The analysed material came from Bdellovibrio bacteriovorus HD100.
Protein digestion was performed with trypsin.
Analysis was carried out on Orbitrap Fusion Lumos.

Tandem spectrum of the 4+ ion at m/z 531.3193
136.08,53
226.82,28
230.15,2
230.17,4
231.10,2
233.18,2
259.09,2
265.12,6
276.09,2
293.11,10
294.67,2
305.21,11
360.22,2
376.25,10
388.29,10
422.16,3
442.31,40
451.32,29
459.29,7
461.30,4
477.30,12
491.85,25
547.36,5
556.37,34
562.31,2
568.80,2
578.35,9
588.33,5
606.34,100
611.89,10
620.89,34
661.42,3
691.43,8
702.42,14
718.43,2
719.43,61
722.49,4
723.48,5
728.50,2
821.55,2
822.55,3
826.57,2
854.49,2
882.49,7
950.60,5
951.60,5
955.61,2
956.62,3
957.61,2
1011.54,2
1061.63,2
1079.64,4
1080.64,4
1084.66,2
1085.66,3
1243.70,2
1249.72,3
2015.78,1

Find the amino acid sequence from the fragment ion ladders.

The precursor has m/z 531.3193 and charge 4+, which gives a neutral mass of 2121.248 Da.

b series | from N-terminus | start H+ (1.007):
b1 376.25: +375.24 = A with the terminal +304.21
b2 477.30: +101.05 = T
b3 606.34: +129.04 = E
b4 719.43: +113.09 = L/I
b5 882.49: +163.06 = Y
b6 1011.54: +129.05 = E
Between the last b ion and the whole peptide (MH+ - H2O): 1092.70 = residues not identified by this step

These singly charged ions give only part of the sequence: (+304.21)-ATELYE<1092.70>. Each L may be isoleucine.

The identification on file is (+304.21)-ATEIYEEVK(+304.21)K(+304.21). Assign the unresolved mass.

EVK(+304.21)K(+304.21) weighs 1092.715, for the gap of 1092.70.
Whole peptide: calculated 2121.250 Da, measured 2121.248.

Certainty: high
Peak identities: 451.32 = y(1), 442.31 = y(2)(2+), 491.85 = y(3)(2+), 556.37 = y(4)(2+), 620.89 = y(5)(2+), 702.42 = y(6)(2+), 376.25 = b(1), 477.30 = b(2), 606.34 = b(3), 719.43 = b(4), 882.49 = b(5), 1011.54 = b(6), 547.36 = y(4)-H2O(2+), 611.89 = y(5)-H2O(2+), 459.29 = b(2)-H2O, 588.33 = b(3)-H2O, 578.35 = a(3), 691.43 = a(4), 854.49 = a(5), 1061.63 = prec(2+), 231.10 = internal-TE, 259.09 = internal-EE, 265.12 = internal-YE-CO, 293.11 = internal-YE, 422.16 = internal-YEE, 661.42 = internal-EVK(+304.21), 136.08 = imm Y, 305.21 = tag ion